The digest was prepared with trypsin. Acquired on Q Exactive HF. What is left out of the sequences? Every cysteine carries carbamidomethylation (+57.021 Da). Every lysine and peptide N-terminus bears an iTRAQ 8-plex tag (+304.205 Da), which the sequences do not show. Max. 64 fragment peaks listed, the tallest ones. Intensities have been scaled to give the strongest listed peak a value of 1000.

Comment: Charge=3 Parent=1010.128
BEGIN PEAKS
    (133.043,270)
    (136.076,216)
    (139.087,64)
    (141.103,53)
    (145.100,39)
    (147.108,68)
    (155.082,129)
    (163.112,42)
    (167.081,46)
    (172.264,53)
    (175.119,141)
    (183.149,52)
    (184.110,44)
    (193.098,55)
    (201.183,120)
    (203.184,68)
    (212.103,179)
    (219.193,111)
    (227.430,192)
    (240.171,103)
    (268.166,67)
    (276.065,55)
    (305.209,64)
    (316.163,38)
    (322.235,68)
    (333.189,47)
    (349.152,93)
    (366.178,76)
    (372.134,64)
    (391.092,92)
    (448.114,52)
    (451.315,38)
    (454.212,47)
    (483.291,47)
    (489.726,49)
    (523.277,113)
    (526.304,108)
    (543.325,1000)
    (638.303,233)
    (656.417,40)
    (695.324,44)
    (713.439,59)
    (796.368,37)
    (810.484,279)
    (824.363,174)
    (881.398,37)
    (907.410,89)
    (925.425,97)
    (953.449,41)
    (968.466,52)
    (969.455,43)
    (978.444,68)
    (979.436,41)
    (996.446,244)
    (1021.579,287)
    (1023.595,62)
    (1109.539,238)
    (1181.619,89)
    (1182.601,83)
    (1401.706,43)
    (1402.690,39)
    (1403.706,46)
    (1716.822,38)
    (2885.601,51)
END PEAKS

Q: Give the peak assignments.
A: 175.119 is y1 | 333.189 is y3 | 543.325 is y5 | 656.417 is y6 | 713.439 is y7 | 810.484 is y8 | 1021.579 is y10 | 1181.619 is y11 | 1401.706 is y13 | 523.277 is b1 | 638.303 is b2 | 695.324 is b3 | 824.363 is b4 | 925.425 is b5 | 996.446 is b6 | 1109.539 is b7 | 316.163 is y3-NH3 | 526.304 is y5-NH3 | 907.410 is b5-H2O | 978.444 is b6-H2O | 968.466 is a6 | 155.082 is internal PG | 184.110 is internal PN-CO | 212.103 is internal PN | 268.166 is internal PGI | 276.065 is internal CD | 349.152 is internal GAGY | 366.178 is internal PNPG | 372.134 is internal CPN | 391.092 is internal CDD | 448.114 is internal CDDG | 133.043 is C(cam) immonium | 136.076 is Y immonium

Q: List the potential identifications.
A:
#1 W[+31.9898]DGETAICDDGAGYCPNPGIPLGTR (prob. 0.90)

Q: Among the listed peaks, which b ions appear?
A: b1, b2, b3, b4, b5, b6 and b7.

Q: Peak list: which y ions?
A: y1, y3, y5, y6, y7, y8, y10, y11 and y13.

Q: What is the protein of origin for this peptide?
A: Complement factor B (A0A8C2S4V6), residues 179 to 203 (not unique: other genes encoding it, 2).

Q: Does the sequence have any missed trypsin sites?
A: It has none.